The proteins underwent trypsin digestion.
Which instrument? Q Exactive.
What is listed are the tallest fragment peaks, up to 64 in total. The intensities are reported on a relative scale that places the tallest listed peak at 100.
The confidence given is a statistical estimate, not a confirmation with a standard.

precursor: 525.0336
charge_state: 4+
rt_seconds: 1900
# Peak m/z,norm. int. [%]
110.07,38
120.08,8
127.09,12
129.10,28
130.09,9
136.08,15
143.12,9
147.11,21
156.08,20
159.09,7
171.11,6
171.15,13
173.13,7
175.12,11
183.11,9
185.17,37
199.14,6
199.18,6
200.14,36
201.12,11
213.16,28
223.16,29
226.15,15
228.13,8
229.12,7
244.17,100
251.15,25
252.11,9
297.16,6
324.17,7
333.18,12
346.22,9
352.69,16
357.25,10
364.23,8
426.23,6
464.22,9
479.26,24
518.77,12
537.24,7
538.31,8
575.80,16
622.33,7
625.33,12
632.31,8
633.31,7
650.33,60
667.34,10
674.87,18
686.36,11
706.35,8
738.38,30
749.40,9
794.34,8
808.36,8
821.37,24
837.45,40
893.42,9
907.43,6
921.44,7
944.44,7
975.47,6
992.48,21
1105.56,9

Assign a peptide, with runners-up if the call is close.
HILDNGVVVNHNDELALPK
ID confidence: very high

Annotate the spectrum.
ion	m/z
imm. H	110.07
y(1)-H2O+	129.10
y(1)-NH3+	130.09
y(1)+	147.11
internal VV-CO	171.15
internal VV	199.14
internal LD-CO	201.12
a(2)+	223.16
y(2)-H2O+	226.15
internal LD	229.12
y(2)+	244.17
b(2)+	251.15
internal NH	252.11
b(5)++	297.16
b(3)-H2O+	346.22
y(3)+	357.25
b(3)+	364.23
b(4)+	479.26
y(9)++	518.77
y(10)++	575.80
a(6)+	622.33
y(11)++	625.33
b(6)-H2O+	632.31
b(6)+	650.33
y(12)++	674.87
b(7)+	749.40

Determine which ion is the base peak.
m/z 244.17 is assigned as y(2)+, that is, the last 2 residues (PK), charge 1+.

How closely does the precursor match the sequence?
Error +1.8 ppm vs. calculated m/z 525.0326.